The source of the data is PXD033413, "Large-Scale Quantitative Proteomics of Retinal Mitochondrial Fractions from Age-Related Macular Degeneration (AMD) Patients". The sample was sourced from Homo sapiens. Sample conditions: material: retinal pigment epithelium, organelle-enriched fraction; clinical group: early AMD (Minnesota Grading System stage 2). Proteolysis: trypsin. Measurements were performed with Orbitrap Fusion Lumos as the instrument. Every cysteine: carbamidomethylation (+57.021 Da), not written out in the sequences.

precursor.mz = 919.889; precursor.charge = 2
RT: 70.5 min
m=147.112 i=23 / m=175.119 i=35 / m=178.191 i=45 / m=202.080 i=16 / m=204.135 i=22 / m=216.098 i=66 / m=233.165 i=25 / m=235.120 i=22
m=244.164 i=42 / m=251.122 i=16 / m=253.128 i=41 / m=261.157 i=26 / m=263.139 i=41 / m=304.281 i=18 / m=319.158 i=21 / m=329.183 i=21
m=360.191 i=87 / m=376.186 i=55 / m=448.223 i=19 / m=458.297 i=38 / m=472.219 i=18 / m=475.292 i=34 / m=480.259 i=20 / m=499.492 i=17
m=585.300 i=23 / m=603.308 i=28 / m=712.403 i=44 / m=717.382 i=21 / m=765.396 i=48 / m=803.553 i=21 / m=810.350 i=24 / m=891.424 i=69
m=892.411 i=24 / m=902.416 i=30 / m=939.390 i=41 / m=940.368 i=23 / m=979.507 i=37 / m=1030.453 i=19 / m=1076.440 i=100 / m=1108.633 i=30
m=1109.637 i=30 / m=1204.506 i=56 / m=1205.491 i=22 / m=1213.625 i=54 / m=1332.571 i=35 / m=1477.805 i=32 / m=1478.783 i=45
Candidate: LFDMQQHECAMSWR
Certainty: confident
Could also be: nothing close
Mods: only the fixed ones | Elemental formula: C78H115N23O23S3 | Monoisotopic mass: 1837.7698 Da | Intensity explained: 26% | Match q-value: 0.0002 | Source protein: WD repeat-containing protein 91 (WDR91, A4D1P6) | Residues: 588-601 | Observed mass: 1837.763 Da | Residues the ladder does not order: L1-F2, C9-M11, S12-W13
Assignments:
1076.44  y8
1204.51  y9
376.19  b3
939.39  y7
175.12  y1
1332.57  y10
261.16  b2
233.17  a2
810.35  y6
448.22  y3